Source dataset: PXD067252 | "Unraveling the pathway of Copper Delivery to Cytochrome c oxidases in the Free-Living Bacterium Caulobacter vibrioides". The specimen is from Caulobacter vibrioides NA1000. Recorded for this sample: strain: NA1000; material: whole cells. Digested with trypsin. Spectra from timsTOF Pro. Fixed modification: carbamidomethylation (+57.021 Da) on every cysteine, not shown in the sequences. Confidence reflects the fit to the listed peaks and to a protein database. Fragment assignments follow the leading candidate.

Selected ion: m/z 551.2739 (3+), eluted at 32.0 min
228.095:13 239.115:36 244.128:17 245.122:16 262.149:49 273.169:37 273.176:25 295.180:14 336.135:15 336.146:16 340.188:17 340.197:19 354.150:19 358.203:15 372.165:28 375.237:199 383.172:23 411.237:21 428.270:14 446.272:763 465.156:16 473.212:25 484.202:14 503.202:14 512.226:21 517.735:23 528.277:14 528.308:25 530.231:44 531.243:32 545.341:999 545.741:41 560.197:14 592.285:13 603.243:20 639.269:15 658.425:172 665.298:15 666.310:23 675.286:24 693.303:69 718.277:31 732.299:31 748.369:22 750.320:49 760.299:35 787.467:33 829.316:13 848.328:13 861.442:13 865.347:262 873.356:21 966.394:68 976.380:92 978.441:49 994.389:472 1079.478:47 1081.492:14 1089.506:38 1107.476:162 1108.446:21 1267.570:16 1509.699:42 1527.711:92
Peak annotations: y2 at 262.149 | y3 at 375.237 | y4 at 446.272 | y5 at 545.341 | y5^2+ at 273.176 | y6 at 658.425 | y7 at 787.467 | b3 at 372.165 | b4 at 473.212 | b5 at 530.231 | b6 at 693.303 | b7 at 750.320 | b8 at 865.347 | b9 at 994.389 | b10 at 1107.476 | y2-17 at 245.122 | y3-17 at 358.203 | y5-17 at 528.308 | b3-18 at 354.150 | b5-18 at 512.226 | b6-18 at 675.286 | b7-18 at 732.299 | b9-18 at 976.380 | a9 at 966.394 | a10 at 1079.478 | internal HT at 239.115
Sequence: FSHTGYGDEIVAISR (firm, 99%)
Mods: none
Elemental formula: C73H110N20O24
Monoisotopic mass: 1650.8002 Da
Error: -0.2 ppm
Bonds covered: 11 of 14
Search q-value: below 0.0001
Source protein: Glycosyltransferase (CCNA_01065, A0A0H3C5G2)
Residues: 164-178
Stretches of unproven order: F1-H3, S14-R15